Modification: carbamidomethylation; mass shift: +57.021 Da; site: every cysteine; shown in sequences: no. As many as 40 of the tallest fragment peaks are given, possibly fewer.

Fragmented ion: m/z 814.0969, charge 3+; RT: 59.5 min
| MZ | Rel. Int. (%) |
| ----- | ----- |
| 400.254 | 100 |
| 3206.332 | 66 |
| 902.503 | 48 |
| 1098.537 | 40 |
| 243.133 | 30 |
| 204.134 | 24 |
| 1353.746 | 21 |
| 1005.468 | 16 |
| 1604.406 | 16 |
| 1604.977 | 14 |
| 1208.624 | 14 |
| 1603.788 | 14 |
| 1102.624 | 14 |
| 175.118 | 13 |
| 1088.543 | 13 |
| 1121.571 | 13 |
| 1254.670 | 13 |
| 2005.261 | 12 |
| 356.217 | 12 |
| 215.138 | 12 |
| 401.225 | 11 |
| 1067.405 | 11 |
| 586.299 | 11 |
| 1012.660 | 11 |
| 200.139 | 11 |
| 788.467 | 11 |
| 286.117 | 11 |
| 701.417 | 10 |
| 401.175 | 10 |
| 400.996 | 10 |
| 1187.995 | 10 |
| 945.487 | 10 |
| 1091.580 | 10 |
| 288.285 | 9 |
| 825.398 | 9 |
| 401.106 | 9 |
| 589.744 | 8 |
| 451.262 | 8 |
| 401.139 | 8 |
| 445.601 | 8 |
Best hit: IELIRPVSEDTVEEETSLPVGK (confidence 90%)
PTMs: none | Elemental formula: C106H178N26O39 | Calculated monoisotopic mass: 2439.2744 Da | Error: -2.3 ppm | Backbone bonds with an ion: 6 of 21 | Source protein: Lon protease homolog, mitochondrial (A0A3Q0KL23) | Protein positions: 234-255 | Organism: Schistosoma mansoni
Peak labels:
mz,ion
204.134,y2 +GK
400.254,y4 +PV
701.417,y7 +TSL
1088.543,y10 +EEE
243.133,b2 +IE
356.217,b3 +L
215.138,a2

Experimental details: Sampled organism(s): Schistosoma mansoni. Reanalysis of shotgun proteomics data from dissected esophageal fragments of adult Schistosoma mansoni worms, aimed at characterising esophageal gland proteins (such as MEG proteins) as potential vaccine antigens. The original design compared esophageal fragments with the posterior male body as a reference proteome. Conditions of this sample: material: esophageal fragment of adult worm; time: adult, 45 days after mouse infection. Protease: trypsin. Instrument | Q Exactive HF.